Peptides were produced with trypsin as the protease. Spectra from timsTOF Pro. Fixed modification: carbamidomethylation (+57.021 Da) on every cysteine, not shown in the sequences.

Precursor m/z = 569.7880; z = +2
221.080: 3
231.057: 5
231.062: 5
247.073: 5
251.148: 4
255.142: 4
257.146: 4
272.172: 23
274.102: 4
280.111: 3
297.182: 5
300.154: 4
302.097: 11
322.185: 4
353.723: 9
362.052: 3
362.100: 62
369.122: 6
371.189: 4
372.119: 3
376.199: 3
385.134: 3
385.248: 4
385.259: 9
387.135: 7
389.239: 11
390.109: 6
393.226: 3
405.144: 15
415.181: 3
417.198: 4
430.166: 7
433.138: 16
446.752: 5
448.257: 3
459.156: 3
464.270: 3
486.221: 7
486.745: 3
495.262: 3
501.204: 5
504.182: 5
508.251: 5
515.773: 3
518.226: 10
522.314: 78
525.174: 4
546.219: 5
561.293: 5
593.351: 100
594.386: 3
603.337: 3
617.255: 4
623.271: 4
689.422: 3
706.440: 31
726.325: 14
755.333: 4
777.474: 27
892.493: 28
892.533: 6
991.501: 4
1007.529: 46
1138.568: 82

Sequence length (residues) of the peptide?
Residue count: 10.

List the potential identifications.
#1 MDDALAHLPR	very strong

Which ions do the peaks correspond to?
231.06 = DD internal; 247.07 = b2; 251.15 = HL internal; 255.14 = y2-NH3; 272.17 = y2; 297.18 = y5++; 300.15 = DAL internal; 302.10 = DDA internal; 322.19 = LAH internal; 353.72 = y6++; 362.10 = b3; 371.19 = DALA internal; 385.26 = y3; 389.24 = y7++; 393.23 = ALAH internal; 405.14 = a4; 415.18 = DDAL internal; 433.14 = b4; 446.75 = y8++; 495.26 = y9-H2O++; 518.23 = a5; 522.31 = y4; 546.22 = b5; 593.35 = y5; 617.26 = b6; 689.42 = y6-NH3; 706.44 = y6; 777.47 = y7; 892.49 = y8; 1007.53 = y9; 1138.57 = precursor

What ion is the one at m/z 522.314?
m/z 522.314 corresponds to y4, i.e. the last 4 residues (HLPR), charge 1+.